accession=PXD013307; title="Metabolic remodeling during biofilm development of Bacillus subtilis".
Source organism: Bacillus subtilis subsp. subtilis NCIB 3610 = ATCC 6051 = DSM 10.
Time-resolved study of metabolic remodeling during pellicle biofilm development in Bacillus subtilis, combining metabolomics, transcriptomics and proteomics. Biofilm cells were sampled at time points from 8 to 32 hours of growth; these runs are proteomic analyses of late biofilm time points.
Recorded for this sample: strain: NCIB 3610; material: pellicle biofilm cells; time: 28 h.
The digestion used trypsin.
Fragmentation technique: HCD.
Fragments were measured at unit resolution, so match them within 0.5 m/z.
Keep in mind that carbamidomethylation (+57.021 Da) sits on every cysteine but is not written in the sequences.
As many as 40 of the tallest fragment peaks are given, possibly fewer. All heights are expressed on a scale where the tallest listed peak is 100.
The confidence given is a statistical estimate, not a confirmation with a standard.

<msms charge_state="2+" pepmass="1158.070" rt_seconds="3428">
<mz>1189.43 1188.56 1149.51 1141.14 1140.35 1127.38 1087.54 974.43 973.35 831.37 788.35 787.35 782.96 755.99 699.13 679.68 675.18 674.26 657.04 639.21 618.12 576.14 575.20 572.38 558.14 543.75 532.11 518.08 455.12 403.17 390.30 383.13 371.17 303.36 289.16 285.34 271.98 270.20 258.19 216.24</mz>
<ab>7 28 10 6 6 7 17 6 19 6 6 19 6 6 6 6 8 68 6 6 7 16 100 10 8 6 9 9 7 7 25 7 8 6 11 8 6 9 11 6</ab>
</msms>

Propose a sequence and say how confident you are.
1) LGVTGGSYGGFMTNWIVGQTNR, confident

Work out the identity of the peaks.
289.16 y2 | 390.30 y3 | 518.08 y4 | 575.20 y5 | 674.26 y6 | 787.35 y7 | 973.35 y8 | 1087.54 y9 | 1188.56 y10 | 270.20 b3 | 371.17 b4 | 572.38 b7 | 1127.38 b12 | 271.98 y2-NH3 | 558.14 y5-NH3 | 831.37 b10-H2O | 576.14 y5 isotope | 675.18 y6 isotope | 788.35 y7 isotope | 974.43 y8 isotope | 1189.43 y10 isotope